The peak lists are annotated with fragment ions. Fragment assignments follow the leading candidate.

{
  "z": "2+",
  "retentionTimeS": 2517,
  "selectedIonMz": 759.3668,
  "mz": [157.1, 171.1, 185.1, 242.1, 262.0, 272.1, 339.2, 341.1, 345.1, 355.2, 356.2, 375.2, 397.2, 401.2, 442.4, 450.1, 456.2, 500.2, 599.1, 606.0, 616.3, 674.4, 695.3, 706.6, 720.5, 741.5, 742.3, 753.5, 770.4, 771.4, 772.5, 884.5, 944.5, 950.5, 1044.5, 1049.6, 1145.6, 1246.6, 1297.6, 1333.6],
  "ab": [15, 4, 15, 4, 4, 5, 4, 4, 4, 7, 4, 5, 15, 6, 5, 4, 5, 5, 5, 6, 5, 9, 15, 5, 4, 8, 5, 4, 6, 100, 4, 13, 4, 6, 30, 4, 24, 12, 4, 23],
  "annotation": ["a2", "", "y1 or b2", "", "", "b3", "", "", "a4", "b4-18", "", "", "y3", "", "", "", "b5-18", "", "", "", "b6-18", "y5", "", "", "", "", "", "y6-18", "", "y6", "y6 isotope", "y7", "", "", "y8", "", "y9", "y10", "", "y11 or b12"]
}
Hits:
1. AISTTC(cam)IPNYPDR(+10) [0.99]
Modified residues: carbamidomethylation on C6 and a heavy SILAC label on R13
Chemical formula: C58[13C]6H102N14[15N]4O22S
Monoisotopic mass: 1516.7219 Da
Precursor error: -1.9 ppm
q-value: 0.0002
Protein: Phosducin-like protein 3 (PDCL3, Q9H2J4)
Protein positions: 149-161
Taxon: Homo sapiens
Order not shown by the fragments: A1-S3, N9-Y10, P11-R13

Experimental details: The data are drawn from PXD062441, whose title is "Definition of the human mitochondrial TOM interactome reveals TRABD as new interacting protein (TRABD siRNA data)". The sample material stems from Homo sapiens. Experimental condition: strain: HEK293 Flp-In T-REx; material: whole cell lysate; medium: SILAC DMEM high glucose with 10% dialyzed FBS; time: 72 h after siRNA transfection; silac mix: TRABD siRNA versus non-targeting siRNA. Digestion enzyme: trypsin. For these measurements the instrument was Orbitrap Ascend and fragmentation was done by HCD. Fragment masses are of low resolution, good to about 0.5 m/z.